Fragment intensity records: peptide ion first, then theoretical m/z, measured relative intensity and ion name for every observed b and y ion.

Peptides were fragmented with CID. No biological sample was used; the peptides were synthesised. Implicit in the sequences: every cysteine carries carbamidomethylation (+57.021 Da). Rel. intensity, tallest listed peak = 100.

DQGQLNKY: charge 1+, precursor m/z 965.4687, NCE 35
301.1143 2 b3
310.1761 4 y2
424.2191 18 y3
429.1729 18 b4
537.3031 22 y4
542.2569 38 b5
656.2998 24 b6
665.3617 2 y5
722.3832 41 y6
784.3948 32 b7
850.4418 100 y7

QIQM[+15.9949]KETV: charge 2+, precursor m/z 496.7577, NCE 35
219.1339 21 y2
242.1499 5 b2
376.1864 16 y6^2
438.2182 100 b7^2
476.2715 11 y4
623.3069 16 y5
751.3655 21 y6
774.3815 16 b6
875.4291 5 b7

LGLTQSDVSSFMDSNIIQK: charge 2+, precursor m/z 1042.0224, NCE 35
385.2445 3 b4
388.2554 15 y3
501.3395 6 y4
513.3031 6 b5
600.3351 3 b6
615.3824 6 y5
684.8450 2 y12^2
702.4145 31 y6
715.3621 12 b7
742.3585 1 y13^2
814.4305 20 b8
817.4414 33 y7
849.9038 3 y15^2
900.4276 12 y16^2
901.4625 9 b9
948.4819 39 y8
956.9697 7 y17^2
988.4946 6 b10
1095.5503 31 y9
1135.5630 7 b11
1182.5823 46 y10
1266.6035 11 b12
1269.6144 100 y11
1368.6827 28 y12
1381.6304 16 b13
1468.6625 3 b14
1483.7097 18 y13
1570.7417 29 y14
1582.7053 3 b15
1695.7894 12 b16
1698.8003 6 y15
1799.8480 1 y16
1808.8735 10 b17
1936.9321 4 b18

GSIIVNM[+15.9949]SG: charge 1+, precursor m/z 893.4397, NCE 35
310.1067 6 y3
371.2289 6 b4
424.1497 87 y4
470.2973 19 b5
523.2181 96 y5
584.3402 21 b6
636.3021 100 y6
731.3756 74 b7
749.3862 19 y7
818.4077 72 b8
836.4182 16 y8

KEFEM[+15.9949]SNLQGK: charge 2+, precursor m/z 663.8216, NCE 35
204.1343 21 y2
258.1448 7 b2
332.1928 21 y3
405.2133 14 b3
445.2769 14 y4
498.2288 14 b8^2
534.2559 29 b4
535.2527 14 y9^2
559.3198 14 y5
599.7740 7 y10^2
646.3519 86 y6
793.3873 57 y7
882.3662 14 b7
922.4299 36 y8
995.4503 36 b8
1069.4983 100 y9
1123.5088 71 b9
1180.5303 29 b10
1198.5409 86 y10

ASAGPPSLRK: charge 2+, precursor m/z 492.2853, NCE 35
159.0764 2 b2
287.1350 9 b4
300.6950 3 y5^2
303.2139 3 y2
349.2214 69 y6^2
377.7321 68 y7^2
384.1878 2 b5
413.2507 100 y8^2
416.2980 3 y3
419.2325 2 b9^2
456.7667 37 y9^2
481.2405 1 b6
503.3300 5 y4
600.3828 30 y5
697.4355 57 y6
754.4570 22 y7
825.4941 8 y8
837.4577 7 b9

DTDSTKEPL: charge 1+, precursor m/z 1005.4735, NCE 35
486.2922 2 y4
520.1885 4 b5
648.2835 10 b6
674.3719 3 y6
777.3261 100 b7
874.3788 3 b8
890.4465 7 y8